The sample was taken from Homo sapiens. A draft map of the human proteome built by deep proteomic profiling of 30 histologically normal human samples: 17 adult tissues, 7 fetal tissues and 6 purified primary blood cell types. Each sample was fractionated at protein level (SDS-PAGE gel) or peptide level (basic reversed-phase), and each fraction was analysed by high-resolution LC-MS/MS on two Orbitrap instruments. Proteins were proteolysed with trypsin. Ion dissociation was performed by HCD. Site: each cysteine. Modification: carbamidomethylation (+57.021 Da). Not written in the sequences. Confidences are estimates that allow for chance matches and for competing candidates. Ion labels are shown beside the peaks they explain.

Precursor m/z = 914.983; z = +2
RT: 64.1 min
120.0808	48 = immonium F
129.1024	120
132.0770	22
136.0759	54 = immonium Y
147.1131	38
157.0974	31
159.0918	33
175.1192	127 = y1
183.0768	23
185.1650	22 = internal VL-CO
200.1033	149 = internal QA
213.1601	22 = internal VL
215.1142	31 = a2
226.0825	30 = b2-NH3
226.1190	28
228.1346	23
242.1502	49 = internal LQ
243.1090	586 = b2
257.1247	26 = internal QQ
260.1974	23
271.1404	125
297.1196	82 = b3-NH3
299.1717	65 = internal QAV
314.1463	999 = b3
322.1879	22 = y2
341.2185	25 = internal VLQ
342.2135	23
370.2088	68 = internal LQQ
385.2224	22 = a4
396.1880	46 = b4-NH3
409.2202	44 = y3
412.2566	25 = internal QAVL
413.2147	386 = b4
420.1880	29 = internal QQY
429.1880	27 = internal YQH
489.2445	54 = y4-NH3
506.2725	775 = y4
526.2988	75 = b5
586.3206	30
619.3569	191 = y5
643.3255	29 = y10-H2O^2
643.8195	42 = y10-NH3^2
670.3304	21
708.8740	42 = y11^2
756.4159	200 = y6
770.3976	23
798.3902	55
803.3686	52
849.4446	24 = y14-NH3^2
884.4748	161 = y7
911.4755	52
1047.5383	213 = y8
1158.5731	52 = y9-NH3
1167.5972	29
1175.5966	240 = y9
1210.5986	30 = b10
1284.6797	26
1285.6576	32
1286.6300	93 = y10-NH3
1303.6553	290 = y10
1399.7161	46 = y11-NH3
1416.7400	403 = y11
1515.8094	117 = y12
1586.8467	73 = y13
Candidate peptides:
#1 (+43.01)-AQAVLQQYQHLPSFR (almost certain)
PTMs: carbamylation on the N-terminus | Formula: C82H125N25O23 | Intensity explained: 88% | Bond coverage: 13 of 14 | Protein: Vacuolar protein sorting-associated protein 51 homolog (VPS51, Q9UID3) | Species: Homo sapiens | Residues whose order the peaks leave open: A1-Q2